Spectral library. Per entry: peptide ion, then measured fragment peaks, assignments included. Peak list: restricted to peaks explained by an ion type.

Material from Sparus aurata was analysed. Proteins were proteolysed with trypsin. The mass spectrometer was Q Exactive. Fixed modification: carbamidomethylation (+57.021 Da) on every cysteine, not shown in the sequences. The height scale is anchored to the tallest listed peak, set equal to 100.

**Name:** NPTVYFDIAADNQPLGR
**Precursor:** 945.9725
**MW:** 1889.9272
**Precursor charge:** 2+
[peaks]
pk 136.076 26 [Y immonium]
pk 195.076 18 [b2-NH3]
pk 212.103 58 [b2]
pk 295.139 100 [b3-H2O]
pk 394.208 58 [b4-H2O]
pk 442.277 26 [y4]
pk 684.377 62 [y6]
pk 799.405 22 [y7]
pk 870.437 20 [y8]
pk 941.477 43 [y9]
pk 1054.561 49 [y10]
pk 1169.589 48 [y11]
pk 1316.661 68 [y12]
pk 1479.716 87 [y13]
Probability: 99%

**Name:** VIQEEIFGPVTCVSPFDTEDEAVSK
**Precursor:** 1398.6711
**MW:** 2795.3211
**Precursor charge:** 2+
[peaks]
pk 234.144 20 [y2]
pk 242.149 22 [int(IQ)]
pk 258.108 28 [int(QE)]
pk 333.214 13 [y3]
pk 341.217 30 [b3]
pk 369.139 18 [int(QEE-H2O)]
pk 371.190 20 [int(IQE)]
pk 387.149 65 [int(QEE)]
pk 442.265 15 [a4]
pk 470.260 20 [b4]
pk 500.235 34 [int(IQEE)]
pk 599.302 100 [b5]
pk 648.318 17 [y6]
pk 684.389 14 [a6]
pk 694.374 12 [b6-H2O]
pk 712.386 43 [b6]
pk 859.453 25 [b7]
pk 878.408 40 [y8]
pk 916.473 17 [b8]
pk 993.431 15 [y9]
pk 1237.555 97 [y11]
pk 1324.589 85 [y12]
pk 1423.644 22 [y13]
pk 1583.687 43 [y14]
pk 1684.730 54 [y15]
pk 1880.856 73 [y17]
pk 1937.875 93 [y18]
pk 2084.949 50 [y19]
Probability: 99%